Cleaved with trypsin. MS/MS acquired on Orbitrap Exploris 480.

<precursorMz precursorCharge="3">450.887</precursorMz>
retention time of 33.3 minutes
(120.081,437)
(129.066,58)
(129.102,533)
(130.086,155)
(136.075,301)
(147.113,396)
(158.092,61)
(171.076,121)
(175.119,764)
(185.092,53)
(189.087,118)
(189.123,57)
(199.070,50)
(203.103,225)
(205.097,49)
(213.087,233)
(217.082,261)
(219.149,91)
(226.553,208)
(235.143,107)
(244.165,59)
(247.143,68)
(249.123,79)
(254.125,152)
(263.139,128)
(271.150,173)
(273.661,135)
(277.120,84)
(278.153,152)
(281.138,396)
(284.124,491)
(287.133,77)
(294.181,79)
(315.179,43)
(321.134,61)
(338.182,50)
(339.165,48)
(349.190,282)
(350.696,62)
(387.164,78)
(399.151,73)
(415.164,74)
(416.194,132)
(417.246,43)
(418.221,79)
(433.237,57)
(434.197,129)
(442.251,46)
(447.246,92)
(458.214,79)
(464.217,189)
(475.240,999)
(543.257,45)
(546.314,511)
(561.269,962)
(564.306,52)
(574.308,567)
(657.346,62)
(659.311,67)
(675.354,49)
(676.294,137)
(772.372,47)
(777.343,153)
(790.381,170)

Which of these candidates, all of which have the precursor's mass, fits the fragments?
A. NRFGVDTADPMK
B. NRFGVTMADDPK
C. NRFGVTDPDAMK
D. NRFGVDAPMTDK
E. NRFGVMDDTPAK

C, i.e. NRFGVTDPDAMK. Totals of matched b and y ions: 10 for A, 10 for B, 15 for C, 6 for D and 6 for E.

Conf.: 0.99
Peak labels:
* 120.081 = imm(F)
* 129.102 = y1-H2O
* 130.086 = y1-NH3
* 147.113 = y1
* 185.092 = internal-DP-CO
* 189.087 = internal-TD-CO
* 199.070 = internal-TD-H2O
* 205.097 = internal-FG
* 213.087 = internal-DP
* 217.082 = internal-TD
* 254.125 = b2-NH3
* 271.150 = b2
* 278.153 = y2
* 281.138 = y5²⁺
* 284.124 = internal-PDA
* 338.182 = b6²⁺
* 349.190 = y3
* 399.151 = internal-DPDA
* 415.164 = internal-PDAM
* 418.221 = b3
* 447.246 = a4
* 458.214 = b4-NH3
* 464.217 = y4
* 475.240 = b4
* 543.257 = y5-H2O
* 546.314 = a5
* 561.269 = y5
* 574.308 = b5
* 657.346 = b6-H2O
* 675.354 = b6
* 676.294 = y6
* 772.372 = b7-H2O
* 777.343 = y7
* 790.381 = b7